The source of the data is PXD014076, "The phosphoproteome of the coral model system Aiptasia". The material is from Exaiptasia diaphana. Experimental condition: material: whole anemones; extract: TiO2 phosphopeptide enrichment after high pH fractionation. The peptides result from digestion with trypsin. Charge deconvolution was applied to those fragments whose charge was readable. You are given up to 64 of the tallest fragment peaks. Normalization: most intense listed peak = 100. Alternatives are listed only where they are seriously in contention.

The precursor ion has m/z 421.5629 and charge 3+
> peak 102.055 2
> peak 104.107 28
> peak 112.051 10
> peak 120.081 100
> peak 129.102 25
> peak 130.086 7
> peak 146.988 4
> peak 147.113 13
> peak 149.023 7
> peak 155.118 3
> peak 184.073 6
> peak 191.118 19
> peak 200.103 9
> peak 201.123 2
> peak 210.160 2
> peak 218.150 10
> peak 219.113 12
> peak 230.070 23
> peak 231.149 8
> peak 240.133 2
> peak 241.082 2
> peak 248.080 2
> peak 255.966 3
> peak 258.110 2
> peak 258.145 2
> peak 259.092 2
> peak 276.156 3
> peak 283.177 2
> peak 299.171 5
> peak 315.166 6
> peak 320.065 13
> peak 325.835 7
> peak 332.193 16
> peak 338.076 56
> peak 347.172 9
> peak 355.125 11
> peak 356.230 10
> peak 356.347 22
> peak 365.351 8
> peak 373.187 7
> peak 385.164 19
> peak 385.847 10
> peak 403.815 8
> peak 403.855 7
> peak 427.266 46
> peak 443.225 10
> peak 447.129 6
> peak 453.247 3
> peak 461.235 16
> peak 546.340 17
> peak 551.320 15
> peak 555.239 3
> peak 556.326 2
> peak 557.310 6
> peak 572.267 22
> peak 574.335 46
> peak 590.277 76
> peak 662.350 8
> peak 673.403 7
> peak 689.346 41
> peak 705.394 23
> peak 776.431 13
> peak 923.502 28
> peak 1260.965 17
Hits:
  KVQAFVEENAK: 0.99
Molecular formula: C56H91N15O18; Calculated monoisotopic mass: 1261.6667 Da; Matched intensity: 58%; Bonds covered: 8 of 10; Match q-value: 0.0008
Annotation:
- 102.055: imm. E
- 120.081: imm. F
- 129.102: y1-H2O
- 130.086: y1-NH3
- 147.113: y1
- 191.118: AF-CO internal
- 200.103: QA internal
- 201.123: y2-NH3
- 210.160: b2-H2O
- 218.150: y2
- 219.113: AF internal
- 241.082: EE-H2O internal
- 259.092: EE internal
- 299.171: VQA internal
- 315.166: y3-NH3
- 332.193: y3
- 347.172: QAF internal
- 356.230: b3
- 427.266: b4
- 443.225: y4-H2O
- 461.235: y4
- 546.340: a5
- 556.326: b5-H2O
- 557.310: b5-NH3
- 572.267: y5-H2O
- 574.335: b5
- 590.277: y5
- 673.403: b6
- 689.346: y6